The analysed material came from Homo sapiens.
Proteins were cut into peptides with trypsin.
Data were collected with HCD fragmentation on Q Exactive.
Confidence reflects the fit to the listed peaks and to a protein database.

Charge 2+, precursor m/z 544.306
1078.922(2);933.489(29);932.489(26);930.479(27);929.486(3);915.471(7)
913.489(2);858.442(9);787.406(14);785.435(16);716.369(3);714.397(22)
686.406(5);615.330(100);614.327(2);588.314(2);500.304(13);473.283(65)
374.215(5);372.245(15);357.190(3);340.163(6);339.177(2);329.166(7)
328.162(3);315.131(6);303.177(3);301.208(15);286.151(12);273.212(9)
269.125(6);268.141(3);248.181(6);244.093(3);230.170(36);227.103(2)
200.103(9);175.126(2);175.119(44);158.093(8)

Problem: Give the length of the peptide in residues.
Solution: Its length is 8 residues.

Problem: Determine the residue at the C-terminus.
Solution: Arginine, written R.

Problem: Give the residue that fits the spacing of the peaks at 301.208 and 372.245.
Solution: Gap 71.037: alanine (A), residue mass 71.037.

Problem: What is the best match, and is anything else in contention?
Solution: [TMT6plex]-AAQDVAQR 0.99

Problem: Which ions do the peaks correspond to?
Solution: 615.330 [b4]; 473.283 [y4]; 175.119 [y1]; 230.170 [cleaved tag]; 714.397 [b5]; 785.435 [b6]; 301.208 [b1]; 372.245 [b2]; 787.406 [y7]; 500.304 [b3]; 286.151 [y2-NH3]; 273.212 [a1]; 200.103 [int(AQ)]; 158.093 [y1-NH3]; 315.131 [int(AQD)]; 686.406 [a5]; 374.215 [y3]; 303.177 [y2]; 244.093 [int(QD)]; 716.369 [y6]; 357.190 [y3-NH3]; 913.489 [b7]; 588.314 [y5]

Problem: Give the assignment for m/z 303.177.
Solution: m/z: 303.177 | Ion: y2 | Description: the last 2 residues (QR), charge 1+